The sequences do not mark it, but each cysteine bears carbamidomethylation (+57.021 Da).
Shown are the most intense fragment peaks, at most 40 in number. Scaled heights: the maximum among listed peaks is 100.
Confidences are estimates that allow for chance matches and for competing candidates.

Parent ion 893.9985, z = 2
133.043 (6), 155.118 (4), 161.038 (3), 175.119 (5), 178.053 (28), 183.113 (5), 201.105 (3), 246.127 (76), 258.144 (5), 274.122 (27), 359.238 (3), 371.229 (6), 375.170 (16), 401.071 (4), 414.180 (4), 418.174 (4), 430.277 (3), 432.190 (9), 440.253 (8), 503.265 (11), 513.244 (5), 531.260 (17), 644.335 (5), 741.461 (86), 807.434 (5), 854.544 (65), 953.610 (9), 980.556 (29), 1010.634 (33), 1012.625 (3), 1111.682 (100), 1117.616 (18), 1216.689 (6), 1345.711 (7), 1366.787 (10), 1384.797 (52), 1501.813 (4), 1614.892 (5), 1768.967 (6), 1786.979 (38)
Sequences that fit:
#1 ATLGVEVHPLIFFTSR (85%)
Modified residues: none; Chemical formula: C84H131N21O22; Bond coverage: 7 of 15; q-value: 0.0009; Protein: GTP-binding nuclear protein (NEMVEDRAFT_v1g170199, A7SG05); Residues: 41-56; Species: Nematostella vectensis; Precursor neutral mass: 1785.982 Da; Cleavage: one end was not made by the enzyme; Order taken from the database: A1-T2, G4-V5, P9-S15
Assigned peaks:
175.12: y1
807.43: b8
980.56: y8
1117.62: y9
1216.69: y10
1345.71: y11
1501.81: y13
1614.89: y14
1786.98: p

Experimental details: The sample comes from Nematostella vectensis. The peptides result from digestion with trypsin. The peptides were measured on Q Exactive. Charge deconvolution was applied to those fragments whose charge was readable.